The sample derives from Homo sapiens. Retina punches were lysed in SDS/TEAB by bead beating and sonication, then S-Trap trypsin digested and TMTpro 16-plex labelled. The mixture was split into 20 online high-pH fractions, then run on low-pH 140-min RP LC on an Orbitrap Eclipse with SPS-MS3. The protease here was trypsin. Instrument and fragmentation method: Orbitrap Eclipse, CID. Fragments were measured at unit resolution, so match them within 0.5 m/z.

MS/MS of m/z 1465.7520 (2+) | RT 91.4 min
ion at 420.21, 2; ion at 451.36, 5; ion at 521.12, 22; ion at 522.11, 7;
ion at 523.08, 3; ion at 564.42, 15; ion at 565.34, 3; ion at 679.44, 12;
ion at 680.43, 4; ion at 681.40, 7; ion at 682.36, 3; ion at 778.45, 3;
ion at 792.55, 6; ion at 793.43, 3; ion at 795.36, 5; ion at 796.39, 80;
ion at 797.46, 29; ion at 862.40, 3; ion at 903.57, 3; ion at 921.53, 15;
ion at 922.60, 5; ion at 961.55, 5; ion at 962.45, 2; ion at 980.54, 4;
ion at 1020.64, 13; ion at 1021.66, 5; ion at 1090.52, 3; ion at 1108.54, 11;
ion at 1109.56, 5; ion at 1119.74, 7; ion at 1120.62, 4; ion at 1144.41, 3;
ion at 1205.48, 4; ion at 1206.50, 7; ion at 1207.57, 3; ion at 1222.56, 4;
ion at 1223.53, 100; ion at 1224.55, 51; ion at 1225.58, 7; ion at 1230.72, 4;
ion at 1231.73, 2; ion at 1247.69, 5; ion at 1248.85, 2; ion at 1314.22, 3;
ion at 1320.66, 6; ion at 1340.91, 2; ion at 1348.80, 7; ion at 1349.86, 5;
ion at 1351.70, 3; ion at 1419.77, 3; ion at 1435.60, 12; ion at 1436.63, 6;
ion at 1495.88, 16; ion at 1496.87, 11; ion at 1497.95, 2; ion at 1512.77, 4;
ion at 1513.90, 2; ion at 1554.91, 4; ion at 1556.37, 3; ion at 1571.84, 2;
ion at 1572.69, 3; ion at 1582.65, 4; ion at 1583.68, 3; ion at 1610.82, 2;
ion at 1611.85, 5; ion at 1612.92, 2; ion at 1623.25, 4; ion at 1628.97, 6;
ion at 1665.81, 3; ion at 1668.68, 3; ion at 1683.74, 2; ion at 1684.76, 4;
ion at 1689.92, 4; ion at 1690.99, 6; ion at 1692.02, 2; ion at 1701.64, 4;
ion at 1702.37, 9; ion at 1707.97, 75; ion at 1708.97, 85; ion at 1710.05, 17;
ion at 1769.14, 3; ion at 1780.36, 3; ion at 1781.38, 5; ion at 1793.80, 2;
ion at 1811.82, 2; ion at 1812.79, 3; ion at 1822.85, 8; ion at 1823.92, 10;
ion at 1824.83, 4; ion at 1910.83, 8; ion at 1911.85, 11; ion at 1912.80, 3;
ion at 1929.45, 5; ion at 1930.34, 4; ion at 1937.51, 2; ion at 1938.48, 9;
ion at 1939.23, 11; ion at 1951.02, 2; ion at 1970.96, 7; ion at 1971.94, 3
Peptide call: (tmtpro)-DFNDPSQDPDFTQVVELDLK(tmtpro), very high, 99%
Formula: C118[13C]14H202N26[15N]4O44; Precursor mass error: +1.8 ppm; Explained intensity: 76%; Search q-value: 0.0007; Protein: Cytoplasmic aconitate hydratase (ACO1, P21399); Taxon: Homo sapiens; Order not shown by the fragments: F2-N3, P5-S6
Peaks accounted for:
  451.36 y1
  564.42 y2
  679.44 y3
  792.55 y4
  921.53 y5
  1020.64 y6
  1119.74 y7
  1247.69 y8
  1348.80 y9
  1495.88 y10
  1610.82 y11
  1707.97 y12
  1951.02 y14
  420.21 b1
  681.40 b3
  796.39 b4
  980.54 b6
  1108.54 b7
  1223.53 b8
  1320.66 b9
  1435.60 b10
  1582.65 b11
  1683.74 b12
  1811.82 b13
  1910.83 b14
  903.57 y5-H2O
  1230.72 y8-NH3
  1689.92 y12-H2O
  1690.99 y12-NH3
  778.45 b4-H2O
  1090.52 b7-H2O
  1205.48 b8-H2O
  1206.50 b8-NH3
  1665.81 b12-H2O
  1793.80 b13-H2O
  565.34 y2 isotope
  680.43 y3 isotope
  682.36 b3 isotope
  793.43 y4 isotope
  797.46 b4 isotope
  922.60 y5 isotope
  1021.66 y6 isotope
  1109.56 b7 isotope
  1120.62 y7 isotope
  1207.57 b8-NH3 isotope
  1224.55 b8 isotope
  1231.73 y8-NH3 isotope
  1248.85 y8 isotope
  1349.86 y9 isotope
  1436.63 b10 isotope
  1496.87 y10 isotope
  1583.68 b11 isotope
  1692.02 y12-NH3 isotope
  1708.97 y12 isotope
  1911.85 b14 isotope